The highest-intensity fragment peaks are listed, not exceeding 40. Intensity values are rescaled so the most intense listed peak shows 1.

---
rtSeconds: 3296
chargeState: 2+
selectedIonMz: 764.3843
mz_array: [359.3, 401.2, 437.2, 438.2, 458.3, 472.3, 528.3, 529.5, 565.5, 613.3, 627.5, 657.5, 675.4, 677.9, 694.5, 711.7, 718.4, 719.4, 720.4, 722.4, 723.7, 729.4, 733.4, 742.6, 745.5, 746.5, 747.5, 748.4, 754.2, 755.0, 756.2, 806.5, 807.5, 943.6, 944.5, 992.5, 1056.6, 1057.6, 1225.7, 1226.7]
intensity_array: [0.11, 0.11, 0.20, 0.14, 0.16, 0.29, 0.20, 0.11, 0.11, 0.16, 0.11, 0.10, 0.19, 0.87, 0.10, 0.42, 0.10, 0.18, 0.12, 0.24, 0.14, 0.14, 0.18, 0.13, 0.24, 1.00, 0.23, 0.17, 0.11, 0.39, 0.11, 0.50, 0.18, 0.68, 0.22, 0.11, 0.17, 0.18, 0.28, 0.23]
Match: LGVSDIHGTC(cam)EAIR
Conf.: more likely than not, 70%
Runners-up: none in contention
Precursor neutral mass: 1526.754 Da
Interpreted peaks: 359.3: y3 | 472.3: b5 | 694.5: a7 | 722.4: b7 | 755.0: parent-H2O^2 | 806.5: y7 | 807.5: y7 isotope | 943.6: y8 | 944.5: y8 isotope | 1056.6: y9

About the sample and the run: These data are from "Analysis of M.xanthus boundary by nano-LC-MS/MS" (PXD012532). In terms of species, the sample is from Myxococcus xanthus DK 1622. Sample details: strain: DK1622; material: colony cells from interaction zone; medium: CTT agar (1.5%); pairing: wild type with wild type (non-boundary); genotype: wild type. The peptides come from proteins digested with trypsin. The measurements used LTQ Orbitrap Velos as the mass spectrometer and CID for fragmentation. Fragment masses are of low resolution, good to about 0.5 m/z.